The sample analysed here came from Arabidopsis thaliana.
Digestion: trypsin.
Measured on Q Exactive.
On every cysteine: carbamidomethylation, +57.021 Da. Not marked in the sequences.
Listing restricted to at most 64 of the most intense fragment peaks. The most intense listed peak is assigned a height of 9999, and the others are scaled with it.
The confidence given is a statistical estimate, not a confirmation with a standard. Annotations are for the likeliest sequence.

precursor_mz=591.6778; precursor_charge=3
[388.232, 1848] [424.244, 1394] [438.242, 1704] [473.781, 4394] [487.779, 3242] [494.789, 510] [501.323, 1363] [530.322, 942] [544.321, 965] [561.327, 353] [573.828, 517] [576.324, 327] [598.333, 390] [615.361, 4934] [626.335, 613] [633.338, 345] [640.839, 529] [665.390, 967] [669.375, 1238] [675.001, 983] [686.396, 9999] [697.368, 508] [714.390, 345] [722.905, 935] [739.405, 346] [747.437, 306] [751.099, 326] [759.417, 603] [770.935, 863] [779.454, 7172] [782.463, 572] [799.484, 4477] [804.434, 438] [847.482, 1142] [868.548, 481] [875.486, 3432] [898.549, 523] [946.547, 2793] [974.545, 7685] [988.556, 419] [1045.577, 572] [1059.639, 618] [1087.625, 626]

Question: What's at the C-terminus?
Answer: R, that is, arginine.

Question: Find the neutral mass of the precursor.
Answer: Neutral mass = 3 × (m/z − 1.00728) = 1772.012 Da.

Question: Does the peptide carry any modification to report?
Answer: None.

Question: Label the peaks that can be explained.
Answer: 388.23 is y3; 501.32 is y4; 615.36 is y5; 686.40 is y6; 799.48 is y7; 898.55 is y8; 665.39 is y12(2+); 722.91 is y13(2+); 779.45 is y14(2+); 804.43 is b7; 875.49 is b8; 438.24 is b8(2+); 974.55 is b9; 487.78 is b9(2+); 1087.63 is b10; 544.32 is b10(2+); 598.33 is y5-NH3; 669.38 is y6-NH3; 782.46 is y7-NH3; 714.39 is y13-NH3(2+); 770.94 is y14-NH3(2+); 847.48 is a8; 946.55 is a9; 1059.64 is a10

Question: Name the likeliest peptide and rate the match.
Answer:
#1 SKLDRGFAVIANLVNR (0.99)

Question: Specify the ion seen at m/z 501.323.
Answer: m/z 501.323 corresponds to y4, i.e. the last 4 residues (LVNR), charge 1+.

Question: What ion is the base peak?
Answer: Identity of m/z 686.396: y6 - the last 6 residues (ANLVNR), charge 1+.

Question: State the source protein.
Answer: (thale cress) hypothetical protein (At5g14970, A0A7G2F7N6), residues 71 to 86; number of other genes with the same peptide: 3.

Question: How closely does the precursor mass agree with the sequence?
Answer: Against the calculated m/z of 591.6758, the error is +3.3 ppm.